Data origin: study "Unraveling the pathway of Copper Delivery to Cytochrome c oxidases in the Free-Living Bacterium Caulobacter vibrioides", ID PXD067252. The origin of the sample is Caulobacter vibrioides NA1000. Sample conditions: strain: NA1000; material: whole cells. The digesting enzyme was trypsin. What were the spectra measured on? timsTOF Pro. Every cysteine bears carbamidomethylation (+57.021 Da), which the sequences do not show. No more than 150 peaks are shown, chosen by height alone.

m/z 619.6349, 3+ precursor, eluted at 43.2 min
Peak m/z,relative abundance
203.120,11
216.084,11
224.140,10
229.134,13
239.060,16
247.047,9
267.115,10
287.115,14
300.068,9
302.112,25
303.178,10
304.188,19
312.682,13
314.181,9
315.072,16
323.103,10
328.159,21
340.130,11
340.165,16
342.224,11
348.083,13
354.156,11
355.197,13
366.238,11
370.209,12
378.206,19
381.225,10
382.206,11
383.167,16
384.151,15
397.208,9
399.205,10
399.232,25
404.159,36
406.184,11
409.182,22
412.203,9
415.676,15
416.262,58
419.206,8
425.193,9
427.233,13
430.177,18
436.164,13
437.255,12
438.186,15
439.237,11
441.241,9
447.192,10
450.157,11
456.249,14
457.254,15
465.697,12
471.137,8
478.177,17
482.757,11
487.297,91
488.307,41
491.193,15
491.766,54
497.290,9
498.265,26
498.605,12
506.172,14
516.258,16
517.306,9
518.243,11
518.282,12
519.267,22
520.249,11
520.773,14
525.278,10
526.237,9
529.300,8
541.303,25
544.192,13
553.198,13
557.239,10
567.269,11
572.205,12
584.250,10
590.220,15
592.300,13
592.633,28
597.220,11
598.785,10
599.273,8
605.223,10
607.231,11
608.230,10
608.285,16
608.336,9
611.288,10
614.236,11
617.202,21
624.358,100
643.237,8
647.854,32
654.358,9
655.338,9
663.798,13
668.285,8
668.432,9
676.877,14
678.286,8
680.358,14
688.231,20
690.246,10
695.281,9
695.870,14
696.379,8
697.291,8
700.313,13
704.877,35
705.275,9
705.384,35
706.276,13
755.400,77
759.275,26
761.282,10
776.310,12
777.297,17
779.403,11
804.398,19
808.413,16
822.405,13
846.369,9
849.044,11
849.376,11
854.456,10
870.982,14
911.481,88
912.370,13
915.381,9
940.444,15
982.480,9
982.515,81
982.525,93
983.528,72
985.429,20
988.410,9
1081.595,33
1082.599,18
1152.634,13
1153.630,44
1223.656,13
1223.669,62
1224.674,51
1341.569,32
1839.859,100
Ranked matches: {"WDM(ox)GGAAAVAGVMHALAGR": "99%"}
Molecular formula: C79H125N25O23S2
Monoisotopic mass: 1855.8822 Da
Precursor mass error: +0.4 ppm
Intensity explained: 40%
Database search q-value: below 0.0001
Protein match: Probable cytosol aminopeptidase (pepA, Q9A7M9)
Assigned peaks: 624.36 is y6, 982.53 is y10, 487.30 is y5, 911.48 is y9, 755.40 is y7, 983.53 is y10 13C, 1223.67 is y13, 416.26 is y4, 491.77 is y10^2+, 1224.67 is y13 13C, 704.88 is y16^2+, 705.38 is y16^2+ 13C, 1081.60 is y11, 647.85 is y14^2+, 302.11 is b2, 541.30 is y11^2+, 399.23 is y4-NH3, 519.27 is y17^3+, 985.43 is b11-H2O, 378.21 is y7^2+, 1082.60 is y11 13C, 478.18 is a4, 456.25 is y9^2+, 506.17 is b4, 312.68 is y6^2+, 1152.63 is y12, 776.31 is b8, 854.46 is y8, 303.18 is y3, 705.28 is b7